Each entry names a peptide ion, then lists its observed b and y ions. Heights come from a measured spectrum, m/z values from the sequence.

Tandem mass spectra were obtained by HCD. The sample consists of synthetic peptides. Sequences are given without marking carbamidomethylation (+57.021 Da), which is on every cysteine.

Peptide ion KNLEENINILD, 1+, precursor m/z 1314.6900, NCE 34
841.441	100.0 (b7)
955.484	73.0 (b8)
1068.568	70.0 (b9)
614.314	68.0 (b5)
728.357	59.0 (b6)
485.272	35.0 (b4)
1181.652	29.0 (b10)
356.229	28.0 (b3)
243.145	15.0 (b2)
247.129	3.0 (y2)
474.256	1.0 (y4)

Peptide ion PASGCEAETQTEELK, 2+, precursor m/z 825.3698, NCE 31
169.097	100.0 (b2)
1048.516	84.0 (y9)
1481.642	70.0 (y13)
848.436	63.0 (y7)
977.479	59.0 (y8)
256.129	54.0 (b3)
260.197	53.0 (y2)
147.113	49.0 (y1)
1177.558	44.0 (y10)
619.330	36.0 (y5)
1394.610	35.0 (y12)
802.304	32.0 (b8)
673.261	31.0 (b7)
602.224	28.0 (b6)
313.151	27.0 (b4)
389.239	25.0 (y3)
747.388	25.0 (y6)
1337.589	21.0 (y11)
1552.680	20.0 (y14)
473.181	18.0 (b5)
518.282	18.0 (y4)
1390.543	14.0 (b13)
903.351	13.0 (b9)
1031.410	13.0 (b10)
669.298	9.0 (y11++)
776.843	7.0 (y14++)
741.325	5.0 (y13++)

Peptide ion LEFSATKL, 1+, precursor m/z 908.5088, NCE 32
243.134	100.0 (b2)
260.197	64.0 (y2)
361.245	59.0 (y3)
666.382	47.0 (y6)
390.202	34.0 (b3)
519.314	32.0 (y5)
432.282	29.0 (y4)
795.425	27.0 (y7)
649.319	21.0 (b6)
477.234	19.0 (b4)
548.271	19.0 (b5)
777.414	17.0 (b7)

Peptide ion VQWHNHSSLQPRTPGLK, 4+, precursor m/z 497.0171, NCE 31
586.645	100.0 (y15+++)
524.618	49.4 (y14+++)
717.894	46.1 (y13++)
592.343	32.6 (y11++)
147.113	31.5 (y1)
228.134	30.3 (b2)
768.473	29.2 (y7)
660.873	28.1 (y12++)
786.424	16.9 (y14++)
629.331	15.7 (y16+++)
863.432	15.7 (b15++)
548.827	12.4 (y10++)
478.932	7.9 (y13+++)
575.957	6.7 (b15+++)
414.271	5.6 (y4)
1183.679	5.6 (y11)
551.273	4.5 (b4)
896.531	4.5 (y8)
1096.647	3.4 (y10)
260.197	2.2 (y2)
384.740	2.2 (y7++)
440.918	2.2 (y12+++)
505.311	2.2 (y9++)
297.140	1.1 (b7+++)
401.691	1.1 (b6++)
448.769	1.1 (y8++)
515.319	1.1 (y5)

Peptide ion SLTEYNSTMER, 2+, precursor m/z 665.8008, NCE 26
900.388	100.0 (y7)
1130.478	98.0 (y9)
737.325	58.0 (y6)
1029.431	56.0 (y8)
201.123	46.0 (b2)
565.743	32.0 (y9++)
302.171	31.0 (b3)
623.282	30.0 (y5)
435.202	14.0 (y3)
536.250	11.0 (y4)
450.698	9.0 (y7++)
622.285	8.0 (y10++)

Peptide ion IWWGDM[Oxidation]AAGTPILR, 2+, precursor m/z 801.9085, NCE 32
656.409	100.0 (y6)
727.446	94.1 (y7)
1117.567	94.1 (y11)
300.171	90.6 (b2)
498.340	82.4 (y4)
798.483	76.5 (y8)
1303.646	61.2 (y12)
652.327	31.8 (y12++)
175.119	28.2 (y1)
945.519	28.2 (y9)
1060.546	17.7 (y10)
599.388	14.1 (y5)
288.203	11.8 (y2)
486.250	5.9 (b3)
543.271	2.4 (b4)
745.366	2.4 (y13++)
473.263	1.2 (y9++)

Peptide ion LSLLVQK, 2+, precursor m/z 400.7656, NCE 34
687.440	100.0 (y6)
314.207	96.0 (b3)
374.240	92.0 (y3)
275.171	87.0 (y2)
201.123	84.0 (b2)
487.324	70.0 (y4)
600.408	59.0 (y5)
147.113	25.0 (y1)
300.708	2.0 (y5++)
427.292	2.0 (b4)

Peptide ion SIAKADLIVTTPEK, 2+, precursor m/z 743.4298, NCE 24
643.372	100.0 (y12++)
1086.604	75.0 (y10)
373.208	50.0 (y3)
607.853	50.0 (y11++)
1015.567	50.0 (y9)

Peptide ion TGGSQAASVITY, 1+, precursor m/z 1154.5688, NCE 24
872.447	100.0 (b10)
759.363	69.0 (b9)
973.495	66.0 (b11)
573.263	29.0 (b7)
660.295	21.0 (b8)
502.226	10.0 (b6)
431.188	4.0 (b5)
852.446	4.0 (y8)
653.350	3.0 (y6)
216.098	2.0 (b3)

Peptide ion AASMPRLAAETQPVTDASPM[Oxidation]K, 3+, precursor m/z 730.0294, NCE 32
961.466	100.0 (y9)
765.345	56.0 (y7)
998.509	54.0 (b10)
391.201	50.0 (y3)
230.114	49.0 (b3)
1227.615	45.0 (b12)
481.237	38.0 (y9++)
143.081	23.0 (b2)
869.466	21.0 (b9)
1099.556	21.0 (b11)
549.270	16.0 (y5)
664.297	15.0 (y6)
864.413	15.0 (y8)
478.233	14.0 (y4)
550.282	13.0 (b11++)
798.429	13.0 (b8)
147.113	11.0 (y1)
712.372	10.0 (b14++)
727.392	7.0 (b7)
914.467	6.0 (y17++)
499.758	5.0 (b10++)
1023.503	5.0 (y19++)
361.154	3.0 (b4)
614.308	3.0 (b6)
979.987	3.0 (y18++)
294.148	2.0 (y2)
1089.525	2.0 (y10)

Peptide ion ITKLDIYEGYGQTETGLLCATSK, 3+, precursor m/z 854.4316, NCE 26
950.498	100.0 (y9)
849.450	87.5 (y8)
1180.588	65.0 (y11)
1079.540	62.5 (y10)
679.344	55.0 (y6)
566.260	50.0 (y5)
684.429	27.5 (b6)
792.428	27.5 (y7)
1033.556	27.5 (b9)
976.535	25.0 (b8)
1365.668	22.5 (y13)
571.345	20.0 (b5)
741.877	20.0 (b13++)
847.492	17.5 (b7)
1381.700	17.5 (b12)
234.145	15.0 (y2)
335.193	15.0 (y3)
1196.620	15.0 (b10)
406.230	12.5 (y4)
793.380	12.5 (y15++)
1253.641	12.5 (b11)
456.318	10.0 (b4)
691.354	10.0 (b12++)
1308.646	10.0 (y12)
147.113	5.0 (y1)
215.139	5.0 (b2)
475.752	5.0 (y9++)
590.798	5.0 (y11++)
806.399	5.0 (b14++)
939.433	5.0 (y17++)
1174.078	5.0 (y21++)
683.338	2.5 (y13++)